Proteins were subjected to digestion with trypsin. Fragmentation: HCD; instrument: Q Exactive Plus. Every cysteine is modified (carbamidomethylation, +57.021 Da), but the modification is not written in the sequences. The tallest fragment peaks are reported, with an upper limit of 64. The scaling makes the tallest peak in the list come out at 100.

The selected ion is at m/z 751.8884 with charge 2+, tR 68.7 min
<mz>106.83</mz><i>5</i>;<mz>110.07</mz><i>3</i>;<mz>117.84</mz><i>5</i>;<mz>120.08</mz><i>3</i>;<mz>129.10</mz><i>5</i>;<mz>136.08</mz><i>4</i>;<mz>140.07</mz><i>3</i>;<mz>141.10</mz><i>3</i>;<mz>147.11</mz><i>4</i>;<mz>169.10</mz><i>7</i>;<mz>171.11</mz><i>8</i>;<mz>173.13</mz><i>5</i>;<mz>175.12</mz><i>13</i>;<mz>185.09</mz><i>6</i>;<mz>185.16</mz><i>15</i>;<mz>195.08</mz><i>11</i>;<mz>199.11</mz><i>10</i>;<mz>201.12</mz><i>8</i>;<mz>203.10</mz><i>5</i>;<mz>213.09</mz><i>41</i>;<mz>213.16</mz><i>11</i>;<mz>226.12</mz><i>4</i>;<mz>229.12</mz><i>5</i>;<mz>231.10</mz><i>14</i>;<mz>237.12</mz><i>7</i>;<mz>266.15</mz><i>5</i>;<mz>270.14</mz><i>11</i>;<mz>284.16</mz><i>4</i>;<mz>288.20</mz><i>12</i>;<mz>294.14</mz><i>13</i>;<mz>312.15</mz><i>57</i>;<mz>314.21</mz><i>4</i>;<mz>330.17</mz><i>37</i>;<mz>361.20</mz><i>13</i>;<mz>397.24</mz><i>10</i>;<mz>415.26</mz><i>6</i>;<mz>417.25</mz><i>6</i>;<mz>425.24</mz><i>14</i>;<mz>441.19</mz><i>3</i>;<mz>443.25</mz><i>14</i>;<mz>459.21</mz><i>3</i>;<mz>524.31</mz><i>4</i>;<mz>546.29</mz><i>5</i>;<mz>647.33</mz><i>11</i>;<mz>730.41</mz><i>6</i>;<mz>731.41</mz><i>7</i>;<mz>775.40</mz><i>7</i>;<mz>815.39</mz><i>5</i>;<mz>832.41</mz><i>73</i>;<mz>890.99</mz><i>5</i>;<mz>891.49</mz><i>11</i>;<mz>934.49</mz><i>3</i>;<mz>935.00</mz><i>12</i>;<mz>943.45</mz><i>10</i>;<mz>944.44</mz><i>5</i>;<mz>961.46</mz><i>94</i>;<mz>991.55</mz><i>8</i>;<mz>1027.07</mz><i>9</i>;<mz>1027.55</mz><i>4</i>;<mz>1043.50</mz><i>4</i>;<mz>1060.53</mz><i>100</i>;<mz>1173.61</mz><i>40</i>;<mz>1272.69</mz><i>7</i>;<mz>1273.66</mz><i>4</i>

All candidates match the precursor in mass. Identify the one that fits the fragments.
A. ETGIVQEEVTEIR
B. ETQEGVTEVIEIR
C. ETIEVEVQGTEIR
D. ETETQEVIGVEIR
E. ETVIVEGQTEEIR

E (ETVIVEGQTEEIR). A count of matched b and y ions gives 5 for A, 5 for B, 5 for C, 5 for D and 14 for E.

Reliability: confident
Peak identities: 173.13: internal TV-28, 175.12: y1, 185.16: internal VI-28, 201.12: internal TV, 203.10: a2, 213.09: b2-18, 213.16: internal VI, 229.12: internal VE, 231.10: b2, 288.20: y2, 312.15: b3-18, 314.21: internal TVI, 330.17: b3, 415.26: a4, 417.25: y3, 425.24: b4-18, 443.25: b4, 524.31: b5-18, 546.29: y4, 647.33: y5, 775.40: y6, 815.39: y7-17, 832.41: y7, 943.45: y8-18, 944.44: y8-17, 961.46: y8, 1043.50: y9-17, 1060.53: y9, 1173.61: y10, 1272.69: y11